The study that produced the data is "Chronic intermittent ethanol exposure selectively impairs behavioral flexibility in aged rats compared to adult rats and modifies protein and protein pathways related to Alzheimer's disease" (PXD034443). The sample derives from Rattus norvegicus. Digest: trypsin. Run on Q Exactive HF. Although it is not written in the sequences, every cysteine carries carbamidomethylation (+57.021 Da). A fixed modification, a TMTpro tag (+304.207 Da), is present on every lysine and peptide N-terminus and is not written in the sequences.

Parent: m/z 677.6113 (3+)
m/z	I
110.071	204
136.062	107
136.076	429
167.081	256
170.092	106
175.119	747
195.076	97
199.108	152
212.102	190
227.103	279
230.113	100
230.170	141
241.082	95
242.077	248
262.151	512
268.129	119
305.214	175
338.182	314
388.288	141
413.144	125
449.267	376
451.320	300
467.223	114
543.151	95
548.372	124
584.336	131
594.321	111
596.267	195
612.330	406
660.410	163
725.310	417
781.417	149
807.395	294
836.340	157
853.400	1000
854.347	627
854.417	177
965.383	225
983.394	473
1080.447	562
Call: GSYGS[Phospho]DPEEEEEYR (confidence 99%)
Modified residues: phosphorylation on S5 | Chemical formula: C76[13C]7H121N18[15N]2O37P | Monoisotopic mass: 2029.8115 Da | Error: +0.3 ppm | Share of listed intensity explained: 63% | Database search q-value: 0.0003 | Measured neutral mass: 2029.812 Da
Identified fragments: Imm-Y (136.076), y1 (175.119), internal PE-CO (199.108), internal PE (227.103), tag ion (305.214), y2 (338.182), b2 (449.267), y3 (467.223), a3 (584.336), b3-H2O (594.321), y4 (596.267), b3 (612.330), y5 (725.310), b6-H3PO4 (853.400), y6 (854.347), y7-H2O (965.383), y7 (983.394), y8 (1080.447)